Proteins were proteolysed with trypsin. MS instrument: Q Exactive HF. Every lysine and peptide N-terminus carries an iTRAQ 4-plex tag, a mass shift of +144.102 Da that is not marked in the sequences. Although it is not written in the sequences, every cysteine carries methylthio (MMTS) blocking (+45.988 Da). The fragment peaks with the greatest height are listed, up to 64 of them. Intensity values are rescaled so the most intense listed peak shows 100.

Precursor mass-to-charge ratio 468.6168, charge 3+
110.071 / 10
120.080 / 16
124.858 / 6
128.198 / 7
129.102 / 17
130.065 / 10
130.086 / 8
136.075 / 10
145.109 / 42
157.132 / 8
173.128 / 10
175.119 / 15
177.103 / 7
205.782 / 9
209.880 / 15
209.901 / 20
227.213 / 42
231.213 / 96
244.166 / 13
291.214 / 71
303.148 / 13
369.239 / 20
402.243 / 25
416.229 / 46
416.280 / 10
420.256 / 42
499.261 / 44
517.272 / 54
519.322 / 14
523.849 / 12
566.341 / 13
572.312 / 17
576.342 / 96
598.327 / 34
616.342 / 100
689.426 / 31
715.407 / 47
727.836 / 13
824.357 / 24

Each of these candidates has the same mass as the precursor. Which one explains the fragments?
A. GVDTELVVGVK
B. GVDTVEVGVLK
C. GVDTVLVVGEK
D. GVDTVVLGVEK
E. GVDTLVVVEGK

Chosen: D (GVDTVVLGVEK). In terms of matched b and y ions, the counts are 3 for A, 4 for B, 6 for C, 9 for D and 4 for E.

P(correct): 99%
Peaks accounted for: 291.214 is y1+ | 420.256 is y2+ | 519.322 is y3+ | 576.342 is y4+ | 689.426 is y5+ | 416.229 is b3+ | 517.272 is b4+ | 616.342 is b5+ | 715.407 is b6+ | 402.243 is y2-H2O+ | 499.261 is b4-H2O+ | 598.327 is b5-H2O+ | 145.109 is tag ion